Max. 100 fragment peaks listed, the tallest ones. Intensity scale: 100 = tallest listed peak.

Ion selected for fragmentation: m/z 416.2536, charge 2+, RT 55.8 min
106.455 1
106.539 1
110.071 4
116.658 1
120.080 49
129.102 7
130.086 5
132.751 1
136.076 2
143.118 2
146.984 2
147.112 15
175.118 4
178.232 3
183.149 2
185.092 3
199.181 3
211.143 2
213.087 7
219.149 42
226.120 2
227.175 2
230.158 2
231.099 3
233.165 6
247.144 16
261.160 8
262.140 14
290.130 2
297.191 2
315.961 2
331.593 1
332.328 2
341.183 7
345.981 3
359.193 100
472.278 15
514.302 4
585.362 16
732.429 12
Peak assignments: immonium F = 120.080 | y1-H2O = 129.102 | y1-NH3 = 130.086 | y1 = 147.112 | int LP-CO = 183.149 | int PD-CO = 185.092 | int LL-CO = 199.181 | int LP = 211.143 | int PD = 213.087 | a2 = 219.149 | int LL = 227.175 | int FL-CO = 233.165 | b2 = 247.144 | int FL = 261.160 | y2 = 262.140 | y3-H2O = 341.183 | y3 = 359.193 | y4 = 472.278 | y5 = 585.362 | y6 = 732.429
Sequences that fit: {"VFLLPDK": "99%"}
Modified residues: none
Chemical formula: C41H66N8O10
Monoisotopic mass: 830.4902 Da
Share of listed intensity explained: 88%
Bond coverage: 6 of 6
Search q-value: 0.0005

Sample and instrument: The sample was taken from Mus musculus. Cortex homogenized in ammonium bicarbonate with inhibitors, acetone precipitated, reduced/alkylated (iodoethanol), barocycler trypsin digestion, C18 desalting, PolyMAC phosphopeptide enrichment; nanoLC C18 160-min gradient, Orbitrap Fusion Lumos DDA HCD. Experimental condition: strain: C57; material: sensorimotor cortex homogenate; treatment: alpha-synuclein preformed fibrils; time: 3 months post-injection; extract: phosphopeptide enrichment (PolyMAC). The proteins were cleaved with trypsin. For these measurements the instrument was Orbitrap Fusion Lumos and fragmentation was done by HCD.